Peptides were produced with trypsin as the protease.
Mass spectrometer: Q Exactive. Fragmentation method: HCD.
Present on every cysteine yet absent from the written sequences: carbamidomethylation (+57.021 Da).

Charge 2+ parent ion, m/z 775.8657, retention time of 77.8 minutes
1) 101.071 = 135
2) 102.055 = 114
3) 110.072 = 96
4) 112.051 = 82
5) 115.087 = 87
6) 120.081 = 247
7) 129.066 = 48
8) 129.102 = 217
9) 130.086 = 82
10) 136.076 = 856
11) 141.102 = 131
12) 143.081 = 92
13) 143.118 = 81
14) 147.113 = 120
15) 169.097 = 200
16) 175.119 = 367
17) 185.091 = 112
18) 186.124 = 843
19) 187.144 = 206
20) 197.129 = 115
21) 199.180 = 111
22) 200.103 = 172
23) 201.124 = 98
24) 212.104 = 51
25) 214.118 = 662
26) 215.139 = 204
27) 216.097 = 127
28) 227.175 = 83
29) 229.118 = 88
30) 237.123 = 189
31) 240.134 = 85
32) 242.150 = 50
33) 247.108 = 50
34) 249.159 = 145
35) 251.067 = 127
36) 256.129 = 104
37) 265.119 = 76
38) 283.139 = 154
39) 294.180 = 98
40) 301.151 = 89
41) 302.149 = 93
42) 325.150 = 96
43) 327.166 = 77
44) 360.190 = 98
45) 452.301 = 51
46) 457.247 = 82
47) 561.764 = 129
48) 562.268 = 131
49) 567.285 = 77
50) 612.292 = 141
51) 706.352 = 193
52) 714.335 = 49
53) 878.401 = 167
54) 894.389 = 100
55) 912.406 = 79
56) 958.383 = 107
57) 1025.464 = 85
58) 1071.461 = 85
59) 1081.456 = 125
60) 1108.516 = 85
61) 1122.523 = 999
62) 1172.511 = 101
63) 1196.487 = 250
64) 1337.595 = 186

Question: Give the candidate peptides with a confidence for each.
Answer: NVSQPFGDMTVAER
Probability: 0.99
Other possibilities: none

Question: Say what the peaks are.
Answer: {"101.071": "immonium Q", "102.055": "immonium E", "120.081": "immonium F", "175.119": "y1", "186.124": "a2", "214.118": "b2", "283.139": "b3-H2O", "301.151": "b3", "302.149": "internal-PFG", "561.764": "y10++", "562.268": "y10++ 13C", "706.352": "y6", "878.401": "y8", "1025.464": "y9", "1122.523": "y10"}

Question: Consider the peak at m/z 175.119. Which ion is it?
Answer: What appears at m/z 175.119 is y1, namely the last residue (R), charge 1+.

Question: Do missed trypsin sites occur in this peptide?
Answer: No, none.

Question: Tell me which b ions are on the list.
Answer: b2 and b3.